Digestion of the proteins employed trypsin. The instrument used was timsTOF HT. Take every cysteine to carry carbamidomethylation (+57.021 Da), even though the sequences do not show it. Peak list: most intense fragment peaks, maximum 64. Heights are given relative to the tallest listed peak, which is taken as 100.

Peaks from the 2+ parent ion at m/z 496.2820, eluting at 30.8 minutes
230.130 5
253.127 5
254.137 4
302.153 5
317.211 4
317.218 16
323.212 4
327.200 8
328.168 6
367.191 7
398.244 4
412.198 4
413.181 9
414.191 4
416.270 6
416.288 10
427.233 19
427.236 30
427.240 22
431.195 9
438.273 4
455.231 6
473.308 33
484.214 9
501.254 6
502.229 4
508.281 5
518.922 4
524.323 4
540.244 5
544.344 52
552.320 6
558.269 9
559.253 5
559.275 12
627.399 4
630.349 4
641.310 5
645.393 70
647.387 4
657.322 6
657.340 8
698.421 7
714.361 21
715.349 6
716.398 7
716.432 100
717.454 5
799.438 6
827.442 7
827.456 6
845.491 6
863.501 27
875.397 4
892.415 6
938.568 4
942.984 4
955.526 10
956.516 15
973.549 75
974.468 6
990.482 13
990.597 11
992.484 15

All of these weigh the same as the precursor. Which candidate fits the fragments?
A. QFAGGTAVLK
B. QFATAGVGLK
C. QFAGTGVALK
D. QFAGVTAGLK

Candidate B, QFATAGVGLK. Per candidate, the matched b and y ions number 3 for A, 7 for B, 3 for C and 4 for D.

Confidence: secure
Peak assignments: 317.218 = y3 | 327.200 = internal GVGL | 416.288 = y4 | 431.195 = b4-NH3 | 473.308 = y5 | 502.229 = b5-NH3 | 544.344 = y6 | 558.269 = b6-H2O | 559.253 = b6-NH3 | 645.393 = y7 | 657.340 = b7-H2O | 698.421 = y8-H2O | 714.361 = b8-H2O | 716.432 = y8 | 827.442 = b9-H2O | 845.491 = y9-H2O | 863.501 = y9